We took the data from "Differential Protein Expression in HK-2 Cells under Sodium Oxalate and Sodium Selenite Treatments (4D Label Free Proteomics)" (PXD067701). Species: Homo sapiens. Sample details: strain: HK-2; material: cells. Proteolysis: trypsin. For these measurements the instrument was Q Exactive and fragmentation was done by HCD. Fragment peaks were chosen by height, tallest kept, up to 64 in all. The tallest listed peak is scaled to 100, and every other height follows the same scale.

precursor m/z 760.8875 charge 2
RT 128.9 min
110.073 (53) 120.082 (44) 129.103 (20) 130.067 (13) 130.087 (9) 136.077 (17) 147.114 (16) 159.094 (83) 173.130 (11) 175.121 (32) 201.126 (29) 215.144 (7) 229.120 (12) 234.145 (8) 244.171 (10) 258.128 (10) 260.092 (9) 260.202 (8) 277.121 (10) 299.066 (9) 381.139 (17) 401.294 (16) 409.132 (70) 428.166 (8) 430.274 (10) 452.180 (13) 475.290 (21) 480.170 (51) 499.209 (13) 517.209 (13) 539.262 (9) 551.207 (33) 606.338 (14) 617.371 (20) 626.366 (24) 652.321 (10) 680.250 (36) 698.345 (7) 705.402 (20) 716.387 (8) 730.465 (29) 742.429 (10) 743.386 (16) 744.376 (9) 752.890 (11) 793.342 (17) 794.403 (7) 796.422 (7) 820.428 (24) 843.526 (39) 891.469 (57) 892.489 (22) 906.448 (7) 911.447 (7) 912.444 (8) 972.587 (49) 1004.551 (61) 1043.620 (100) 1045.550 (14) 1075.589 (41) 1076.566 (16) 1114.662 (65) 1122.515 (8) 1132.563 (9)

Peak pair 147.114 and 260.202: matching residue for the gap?
The gap amounts to 113.088; the matching residue is leucine or isoleucine (L/I) at residue mass 113.084.

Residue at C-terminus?
Lysine [K].

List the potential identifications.
DGSWALADVMSQLK (0.99)

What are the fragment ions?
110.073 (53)[n/a] 120.082 (44)[n/a] 129.103 (20)[y1-H2O] 130.067 (13)[n/a] 130.087 (9)[y1-NH3] 136.077 (17)[n/a] 147.114 (16)[y1] 159.094 (83)[Imm-W] 173.130 (11)[n/a] 175.121 (32)[n/a] 201.126 (29)[n/a] 215.144 (7)[n/a] 229.120 (12)[n/a] 234.145 (8)[n/a] 244.171 (10)[n/a] 258.128 (10)[n/a] 260.092 (9)[b3] 260.202 (8)[y2] 277.121 (10)[n/a] 299.066 (9)[n/a] 381.139 (17)[n/a] 401.294 (16)[n/a] 409.132 (70)[n/a] 428.166 (8)[n/a] 430.274 (10)[n/a] 452.180 (13)[n/a] 475.290 (21)[y4] 480.170 (51)[n/a] 499.209 (13)[n/a] 517.209 (13)[b5] 539.262 (9)[n/a] 551.207 (33)[n/a] 606.338 (14)[y5] 617.371 (20)[n/a] 626.366 (24)[n/a] 652.321 (10)[n/a] 680.250 (36)[n/a] 698.345 (7)[n/a] 705.402 (20)[y6] 716.387 (8)[n/a] 730.465 (29)[n/a] 742.429 (10)[n/a] 743.386 (16)[n/a] 744.376 (9)[n/a] 752.890 (11)[n/a] 793.342 (17)[n/a] 794.403 (7)[n/a] 796.422 (7)[n/a] 820.428 (24)[y7] 843.526 (39)[n/a] 891.469 (57)[y8] 892.489 (22)[n/a] 906.448 (7)[n/a] 911.447 (7)[n/a] 912.444 (8)[n/a] 972.587 (49)[n/a] 1004.551 (61)[y9] 1043.620 (100)[n/a] 1045.550 (14)[n/a] 1075.589 (41)[y10] 1076.566 (16)[n/a] 1114.662 (65)[n/a] 1122.515 (8)[n/a] 1132.563 (9)[n/a]

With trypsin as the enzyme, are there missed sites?
Count: 0.

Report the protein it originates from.
Probable ATP-dependent RNA helicase DDX27 (DDX27, Q96GQ7), residues 65 to 78.

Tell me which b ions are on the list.
b3 and b5.